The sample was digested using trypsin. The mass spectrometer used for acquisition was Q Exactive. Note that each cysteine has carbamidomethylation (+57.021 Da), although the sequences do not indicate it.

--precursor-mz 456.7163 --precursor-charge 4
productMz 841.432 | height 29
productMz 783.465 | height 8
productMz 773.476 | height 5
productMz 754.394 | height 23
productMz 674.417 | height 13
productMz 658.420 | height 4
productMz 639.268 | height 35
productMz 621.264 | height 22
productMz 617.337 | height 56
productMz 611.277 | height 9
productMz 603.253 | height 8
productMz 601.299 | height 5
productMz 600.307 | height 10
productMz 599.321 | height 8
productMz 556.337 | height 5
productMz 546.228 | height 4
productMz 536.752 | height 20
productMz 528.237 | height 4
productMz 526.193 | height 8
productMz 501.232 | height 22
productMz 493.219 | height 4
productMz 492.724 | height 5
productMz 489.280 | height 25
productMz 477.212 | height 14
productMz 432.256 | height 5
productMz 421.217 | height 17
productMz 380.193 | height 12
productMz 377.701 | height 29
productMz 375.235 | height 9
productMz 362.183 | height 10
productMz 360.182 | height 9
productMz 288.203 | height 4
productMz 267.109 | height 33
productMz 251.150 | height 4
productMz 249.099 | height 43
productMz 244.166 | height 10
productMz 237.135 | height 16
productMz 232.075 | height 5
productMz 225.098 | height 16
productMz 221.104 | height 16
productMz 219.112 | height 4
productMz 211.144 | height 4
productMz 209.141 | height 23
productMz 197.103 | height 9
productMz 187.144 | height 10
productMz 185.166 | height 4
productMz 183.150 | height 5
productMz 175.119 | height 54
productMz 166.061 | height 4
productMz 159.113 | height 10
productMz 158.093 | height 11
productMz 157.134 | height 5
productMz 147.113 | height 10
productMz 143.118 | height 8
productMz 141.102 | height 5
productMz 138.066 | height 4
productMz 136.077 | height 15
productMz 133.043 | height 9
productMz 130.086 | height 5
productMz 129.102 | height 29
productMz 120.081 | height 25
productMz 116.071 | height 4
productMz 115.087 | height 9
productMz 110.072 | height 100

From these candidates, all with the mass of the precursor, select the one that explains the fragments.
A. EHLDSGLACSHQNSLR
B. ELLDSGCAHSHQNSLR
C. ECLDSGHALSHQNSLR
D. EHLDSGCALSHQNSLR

A, sequence EHLDSGLACSHQNSLR. b and y ions matched to peaks: 14 for A, 9 for B, 9 for C and 12 for D.

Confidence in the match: firm
Marked peaks: 110.072 [imm(H)]; 617.337 [y5]; 175.119 [y1]; 249.099 [b2-18]; 639.268 [b6]; 267.109 [b2]; 377.701 [y6^2+]; 841.432 [y7]; 489.280 [y4]; 754.394 [y6]; 621.264 [b6-18]; 501.232 [y8^2+]; 536.752 [y9^2+]; 421.217 [y7^2+]; 225.098 [SH internal]; 477.212 [b4-18]; 380.193 [b3]; 158.093 [y1-17]; 600.307 [y5-17]; 362.183 [b3-18]; 197.103 [SH-28 internal]; 375.235 [y3]; 611.277 [a6]; 133.043 [imm(C(cam))]; 599.321 [y5-18]; 492.724 [y8-17^2+]; 232.075 [AC internal]; 251.150 [HL internal]; 288.203 [y2]; 528.237 [y9-17^2+]